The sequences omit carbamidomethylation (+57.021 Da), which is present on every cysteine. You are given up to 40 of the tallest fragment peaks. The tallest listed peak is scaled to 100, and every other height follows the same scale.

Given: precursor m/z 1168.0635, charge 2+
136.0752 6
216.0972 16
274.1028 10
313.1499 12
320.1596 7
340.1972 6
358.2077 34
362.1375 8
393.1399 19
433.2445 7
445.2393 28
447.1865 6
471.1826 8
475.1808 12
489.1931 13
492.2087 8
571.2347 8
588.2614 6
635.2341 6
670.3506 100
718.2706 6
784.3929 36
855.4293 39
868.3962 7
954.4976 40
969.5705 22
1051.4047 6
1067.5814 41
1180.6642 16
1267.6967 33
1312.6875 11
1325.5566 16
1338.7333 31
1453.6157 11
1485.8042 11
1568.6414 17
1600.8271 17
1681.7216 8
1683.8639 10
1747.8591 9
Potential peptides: {"NTSGEVM[+15.9949]DFASIIVANPQSPNK": 0.99}
Molecular formula: C99H159N27O36S
Calculated monoisotopic mass: 2334.1162 Da
Error: -1.6 ppm
Bond coverage: 15 of 21
Fragment matches:
136.0752 6 unknown
216.0972 16 b2
274.1028 10 internal SGE
313.1499 12 internal PQS
320.1596 7 unknown
340.1972 6 y3-H2O
358.2077 34 y3
362.1375 8 internal VM[+15.9949]D
393.1399 19 unknown
433.2445 7 unknown
445.2393 28 y4
447.1865 6 unknown
471.1826 8 b5-H2O
475.1808 12 unknown
489.1931 13 b5
492.2087 8 unknown
571.2347 8 b6-NH3
588.2614 6 b6
635.2341 6 unknown
670.3506 100 y6
718.2706 6 b7-NH3
784.3929 36 y7
855.4293 39 y8
868.3962 7 unknown
954.4976 40 y9
969.5705 22 unknown
1051.4047 6 b10-NH3
1067.5814 41 y10
1180.6642 16 y11
1267.6967 33 y12
1312.6875 11 unknown
1325.5566 16 unknown
1338.7333 31 y13
1453.6157 11 unknown
1485.8042 11 y14
1568.6414 17 unknown
1600.8271 17 y15
1681.7216 8 unknown
1683.8639 10 y16-CH4SO
1747.8591 9 y16

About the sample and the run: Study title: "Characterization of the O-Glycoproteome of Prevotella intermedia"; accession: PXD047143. Species: Prevotella intermedia ATCC 25611 = DSM 20706. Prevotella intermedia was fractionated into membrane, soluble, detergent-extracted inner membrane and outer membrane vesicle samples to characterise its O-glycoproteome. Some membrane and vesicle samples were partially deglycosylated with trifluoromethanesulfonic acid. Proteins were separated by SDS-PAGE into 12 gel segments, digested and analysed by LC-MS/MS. Conditions of this sample: strain: ATCC 25611. Peptides were produced with trypsin as the protease. The mass spectrometer used for acquisition was Orbitrap Fusion Lumos.